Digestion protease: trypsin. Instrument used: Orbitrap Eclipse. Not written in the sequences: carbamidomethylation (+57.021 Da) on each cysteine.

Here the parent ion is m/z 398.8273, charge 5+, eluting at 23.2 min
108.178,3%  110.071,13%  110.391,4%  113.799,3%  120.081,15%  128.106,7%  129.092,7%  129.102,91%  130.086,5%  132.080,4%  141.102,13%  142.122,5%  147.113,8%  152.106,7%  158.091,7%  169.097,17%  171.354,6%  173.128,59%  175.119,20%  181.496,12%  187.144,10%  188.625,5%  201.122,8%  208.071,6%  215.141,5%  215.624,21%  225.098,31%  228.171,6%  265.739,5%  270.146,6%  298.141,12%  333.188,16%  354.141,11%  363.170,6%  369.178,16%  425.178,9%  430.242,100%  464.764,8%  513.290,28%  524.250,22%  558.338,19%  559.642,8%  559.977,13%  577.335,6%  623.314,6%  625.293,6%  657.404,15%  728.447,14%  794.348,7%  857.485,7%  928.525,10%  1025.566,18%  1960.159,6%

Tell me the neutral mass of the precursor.
With 1.00728 as the proton mass, (m/z − 1.00728) × 5 = 1989.100 Da.

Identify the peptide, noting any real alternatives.
* LTVSHEAVKPAEAVKPASR (0.99)

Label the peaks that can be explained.
- 110.071: immonium H
- 141.102: internal PA-28
- 158.091: y1-17
- 169.097: internal PA
- 173.128: internal TV-28
- 175.119: y1
- 187.144: a2
- 201.122: internal TV
- 215.141: b2
- 215.624: y4^2
- 225.098: internal SH
- 228.171: internal VK
- 298.141: internal PAE
- 333.188: y3
- 354.141: internal SHE
- 369.178: internal PAEA
- 425.178: internal SHEA
- 430.242: y4
- 464.764: y9^2
- 513.290: y10^2
- 558.338: y5
- 559.642: y16^3
- 559.977: y16^3 isotope
- 577.335: y11^2
- 657.404: y6
- 728.447: y7
- 857.485: y8
- 928.525: y9
- 1025.566: y10